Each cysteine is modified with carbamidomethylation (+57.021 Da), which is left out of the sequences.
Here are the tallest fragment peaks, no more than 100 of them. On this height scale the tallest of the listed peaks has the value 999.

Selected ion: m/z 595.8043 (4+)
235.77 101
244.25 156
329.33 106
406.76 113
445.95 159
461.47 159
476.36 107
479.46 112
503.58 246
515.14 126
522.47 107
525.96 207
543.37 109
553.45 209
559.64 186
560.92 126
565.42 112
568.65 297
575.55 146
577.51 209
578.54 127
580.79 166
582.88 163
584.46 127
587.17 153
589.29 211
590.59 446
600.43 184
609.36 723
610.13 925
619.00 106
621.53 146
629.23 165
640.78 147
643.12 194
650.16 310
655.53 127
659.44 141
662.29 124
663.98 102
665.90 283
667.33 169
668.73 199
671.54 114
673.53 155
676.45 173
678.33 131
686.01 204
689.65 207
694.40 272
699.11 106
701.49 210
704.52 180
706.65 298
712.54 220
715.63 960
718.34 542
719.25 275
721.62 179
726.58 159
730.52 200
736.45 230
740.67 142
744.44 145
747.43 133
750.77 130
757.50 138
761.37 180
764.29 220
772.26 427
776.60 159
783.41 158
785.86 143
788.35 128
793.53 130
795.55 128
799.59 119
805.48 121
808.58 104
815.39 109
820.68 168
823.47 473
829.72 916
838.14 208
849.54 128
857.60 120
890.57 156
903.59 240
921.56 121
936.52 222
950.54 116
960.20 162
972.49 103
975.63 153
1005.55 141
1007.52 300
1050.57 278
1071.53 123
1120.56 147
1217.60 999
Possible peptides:
1. VKPHLMSQEIPDDWDKQSVK (very high, 99%)
Theoretical neutral mass: 2379.1893 Da
Intensity explained: 24%
From protein: Protein disulfide-isomerase (P4HB, A0A6J0VCC3)
Residues: 358-377
Taxon: Pogona vitticeps
Neutral mass: 2379.188 Da
Stretches of unproven order: V1-K2, P3-H4, L5-M6, K16-K20
Labelled peaks:
* 1217.60 = y10
* 609.36 = y10++
* 718.34 = y18+++
* 665.90 = y11++
* 1050.57 = b9
* 903.59 = y15++ or b8-H2O
* 589.29 = y5
* 838.14 = y14++
* 525.96 = b9++
* 730.52 = y12++
* 704.52 = y6
* 960.20 = y16++
* 461.47 = y4 or b8++
* 890.57 = y7
* 1120.56 = y9
* 1005.55 = y8
* 793.53 = b7
* 921.56 = b8

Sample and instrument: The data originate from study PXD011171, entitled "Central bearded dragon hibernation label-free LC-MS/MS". The sample was sourced from Pogona vitticeps. Digest: trypsin. Measured on Orbitrap Fusion Lumos. Low-resolution MS/MS; allow 0.5 m/z on fragment masses.